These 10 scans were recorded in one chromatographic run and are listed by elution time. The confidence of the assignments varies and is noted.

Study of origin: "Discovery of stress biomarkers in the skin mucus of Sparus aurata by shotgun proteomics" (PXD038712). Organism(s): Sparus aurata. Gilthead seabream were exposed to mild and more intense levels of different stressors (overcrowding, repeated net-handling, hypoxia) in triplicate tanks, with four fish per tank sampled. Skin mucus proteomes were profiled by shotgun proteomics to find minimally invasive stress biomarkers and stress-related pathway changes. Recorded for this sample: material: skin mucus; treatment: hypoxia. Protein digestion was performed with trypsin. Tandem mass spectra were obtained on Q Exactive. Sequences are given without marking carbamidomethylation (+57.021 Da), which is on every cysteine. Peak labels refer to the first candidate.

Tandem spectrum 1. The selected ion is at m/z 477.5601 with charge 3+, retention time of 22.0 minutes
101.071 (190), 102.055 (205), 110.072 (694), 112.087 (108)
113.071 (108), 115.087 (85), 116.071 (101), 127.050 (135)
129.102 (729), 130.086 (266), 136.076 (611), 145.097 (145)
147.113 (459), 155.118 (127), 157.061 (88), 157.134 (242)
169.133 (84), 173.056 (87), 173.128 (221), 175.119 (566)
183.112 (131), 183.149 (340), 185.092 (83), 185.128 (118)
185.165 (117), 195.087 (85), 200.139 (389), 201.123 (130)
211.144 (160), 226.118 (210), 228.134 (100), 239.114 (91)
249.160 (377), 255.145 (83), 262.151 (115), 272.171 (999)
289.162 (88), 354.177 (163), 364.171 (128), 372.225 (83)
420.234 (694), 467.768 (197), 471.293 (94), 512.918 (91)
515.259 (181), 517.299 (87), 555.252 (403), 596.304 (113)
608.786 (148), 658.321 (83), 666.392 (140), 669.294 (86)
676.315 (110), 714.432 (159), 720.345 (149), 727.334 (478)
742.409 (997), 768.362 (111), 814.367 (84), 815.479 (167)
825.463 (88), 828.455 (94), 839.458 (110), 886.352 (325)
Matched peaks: no ion series assigned
Hits: none found
Measured neutral mass: 1429.658 Da

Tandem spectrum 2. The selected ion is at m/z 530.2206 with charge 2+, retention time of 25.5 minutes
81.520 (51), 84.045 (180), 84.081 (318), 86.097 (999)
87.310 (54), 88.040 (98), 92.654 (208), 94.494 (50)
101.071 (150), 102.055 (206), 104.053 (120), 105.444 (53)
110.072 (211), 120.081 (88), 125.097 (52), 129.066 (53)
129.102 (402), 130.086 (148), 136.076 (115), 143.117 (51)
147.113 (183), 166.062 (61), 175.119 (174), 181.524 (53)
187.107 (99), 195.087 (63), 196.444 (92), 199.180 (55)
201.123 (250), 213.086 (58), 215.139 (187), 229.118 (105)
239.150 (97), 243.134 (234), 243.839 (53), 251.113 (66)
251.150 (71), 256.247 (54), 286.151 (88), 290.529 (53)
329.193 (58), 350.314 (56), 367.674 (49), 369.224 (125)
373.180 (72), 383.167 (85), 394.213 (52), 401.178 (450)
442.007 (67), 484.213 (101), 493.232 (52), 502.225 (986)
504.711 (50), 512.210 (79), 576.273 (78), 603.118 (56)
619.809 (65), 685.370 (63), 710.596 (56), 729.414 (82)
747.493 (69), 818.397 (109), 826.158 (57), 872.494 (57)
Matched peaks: no ion series assigned
Hits: none found
Measured neutral mass: 1058.427 Da

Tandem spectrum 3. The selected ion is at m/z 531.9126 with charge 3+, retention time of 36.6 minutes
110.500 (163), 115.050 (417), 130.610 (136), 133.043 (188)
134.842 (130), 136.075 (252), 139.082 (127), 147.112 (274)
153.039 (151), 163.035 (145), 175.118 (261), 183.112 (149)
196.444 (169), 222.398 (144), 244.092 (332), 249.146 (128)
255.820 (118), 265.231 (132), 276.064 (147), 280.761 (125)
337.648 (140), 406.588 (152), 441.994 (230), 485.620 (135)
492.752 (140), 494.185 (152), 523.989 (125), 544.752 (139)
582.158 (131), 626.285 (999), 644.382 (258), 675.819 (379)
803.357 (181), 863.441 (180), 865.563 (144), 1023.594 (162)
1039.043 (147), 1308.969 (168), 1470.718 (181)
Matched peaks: no ion series assigned
Hits: unassigned
Measured neutral mass: 1592.716 Da

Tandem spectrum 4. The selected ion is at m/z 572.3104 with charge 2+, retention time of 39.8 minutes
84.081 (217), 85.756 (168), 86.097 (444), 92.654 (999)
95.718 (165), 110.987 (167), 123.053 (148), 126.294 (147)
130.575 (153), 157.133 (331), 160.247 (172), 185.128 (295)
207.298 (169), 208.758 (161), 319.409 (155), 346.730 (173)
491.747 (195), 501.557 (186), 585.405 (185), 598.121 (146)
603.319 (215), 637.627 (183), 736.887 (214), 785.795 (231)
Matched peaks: no ion series assigned
Hits: no reliable match
Measured neutral mass: 1142.606 Da

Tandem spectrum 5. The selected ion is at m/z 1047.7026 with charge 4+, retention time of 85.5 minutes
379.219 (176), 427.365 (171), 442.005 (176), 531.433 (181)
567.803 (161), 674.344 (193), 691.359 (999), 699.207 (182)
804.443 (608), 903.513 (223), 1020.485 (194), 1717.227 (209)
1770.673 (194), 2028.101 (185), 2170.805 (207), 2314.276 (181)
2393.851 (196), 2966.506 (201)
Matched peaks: no ion series assigned
Hits: no confident match
Measured neutral mass: 4186.781 Da

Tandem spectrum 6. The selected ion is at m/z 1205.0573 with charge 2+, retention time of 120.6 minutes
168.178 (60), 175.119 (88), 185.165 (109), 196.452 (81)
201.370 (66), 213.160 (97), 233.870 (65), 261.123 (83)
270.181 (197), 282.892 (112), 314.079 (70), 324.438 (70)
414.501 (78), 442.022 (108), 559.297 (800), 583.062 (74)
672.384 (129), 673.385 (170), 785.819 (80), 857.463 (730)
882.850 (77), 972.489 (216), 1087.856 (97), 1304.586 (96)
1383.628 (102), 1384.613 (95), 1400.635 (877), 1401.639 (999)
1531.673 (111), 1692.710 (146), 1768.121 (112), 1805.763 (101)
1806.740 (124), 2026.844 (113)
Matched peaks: no ion series assigned
Hits: not identified
Measured neutral mass: 2408.100 Da

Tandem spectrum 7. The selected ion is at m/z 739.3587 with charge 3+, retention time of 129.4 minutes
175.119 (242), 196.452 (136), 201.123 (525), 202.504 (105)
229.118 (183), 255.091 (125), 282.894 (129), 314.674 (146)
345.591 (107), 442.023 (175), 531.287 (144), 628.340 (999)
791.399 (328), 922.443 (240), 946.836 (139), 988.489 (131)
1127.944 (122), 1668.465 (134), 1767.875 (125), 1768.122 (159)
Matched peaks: no ion series assigned
Hits: no confident match
Measured neutral mass: 2215.054 Da

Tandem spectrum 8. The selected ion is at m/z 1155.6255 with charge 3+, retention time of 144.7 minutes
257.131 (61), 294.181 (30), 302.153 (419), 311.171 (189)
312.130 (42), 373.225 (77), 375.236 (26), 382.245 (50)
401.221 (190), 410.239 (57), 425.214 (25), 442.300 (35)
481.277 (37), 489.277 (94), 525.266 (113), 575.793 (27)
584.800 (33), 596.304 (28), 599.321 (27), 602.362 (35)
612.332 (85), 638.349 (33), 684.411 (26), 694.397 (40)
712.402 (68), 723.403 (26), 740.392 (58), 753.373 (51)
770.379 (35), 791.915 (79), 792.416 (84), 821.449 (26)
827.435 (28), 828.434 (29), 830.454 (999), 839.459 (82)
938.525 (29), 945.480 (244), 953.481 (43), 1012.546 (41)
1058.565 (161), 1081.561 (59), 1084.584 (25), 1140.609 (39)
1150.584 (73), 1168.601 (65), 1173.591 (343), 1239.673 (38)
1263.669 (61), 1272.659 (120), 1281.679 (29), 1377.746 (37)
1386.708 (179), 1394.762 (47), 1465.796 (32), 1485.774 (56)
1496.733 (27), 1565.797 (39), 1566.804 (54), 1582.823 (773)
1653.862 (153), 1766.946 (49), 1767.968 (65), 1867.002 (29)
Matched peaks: no ion series assigned
Hits: no peptide assigned
Measured neutral mass: 3463.855 Da

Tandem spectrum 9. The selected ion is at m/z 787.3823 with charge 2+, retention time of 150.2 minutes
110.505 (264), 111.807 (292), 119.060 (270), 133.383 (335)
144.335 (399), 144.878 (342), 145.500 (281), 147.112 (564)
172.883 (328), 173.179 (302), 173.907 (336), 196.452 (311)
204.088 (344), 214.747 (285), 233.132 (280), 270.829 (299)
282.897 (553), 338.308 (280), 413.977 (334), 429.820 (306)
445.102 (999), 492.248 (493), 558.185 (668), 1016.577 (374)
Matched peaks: no ion series assigned
Hits: unidentified
Measured neutral mass: 1572.750 Da

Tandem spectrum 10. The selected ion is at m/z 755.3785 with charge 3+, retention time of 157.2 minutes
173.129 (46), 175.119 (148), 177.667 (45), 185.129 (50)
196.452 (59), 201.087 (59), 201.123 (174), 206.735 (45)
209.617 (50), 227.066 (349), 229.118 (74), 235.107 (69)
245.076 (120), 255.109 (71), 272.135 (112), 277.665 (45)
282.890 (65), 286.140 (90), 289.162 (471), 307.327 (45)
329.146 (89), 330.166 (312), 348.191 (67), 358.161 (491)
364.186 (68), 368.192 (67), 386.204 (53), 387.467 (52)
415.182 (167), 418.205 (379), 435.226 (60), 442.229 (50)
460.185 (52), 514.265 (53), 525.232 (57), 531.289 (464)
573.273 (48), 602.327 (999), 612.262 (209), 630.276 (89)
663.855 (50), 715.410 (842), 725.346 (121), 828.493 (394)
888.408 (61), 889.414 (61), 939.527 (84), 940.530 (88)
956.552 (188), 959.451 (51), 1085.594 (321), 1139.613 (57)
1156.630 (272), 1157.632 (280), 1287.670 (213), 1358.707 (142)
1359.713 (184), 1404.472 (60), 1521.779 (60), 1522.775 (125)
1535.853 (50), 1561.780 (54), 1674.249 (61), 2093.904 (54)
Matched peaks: no ion series assigned
Hits: no confident match
Measured neutral mass: 2263.114 Da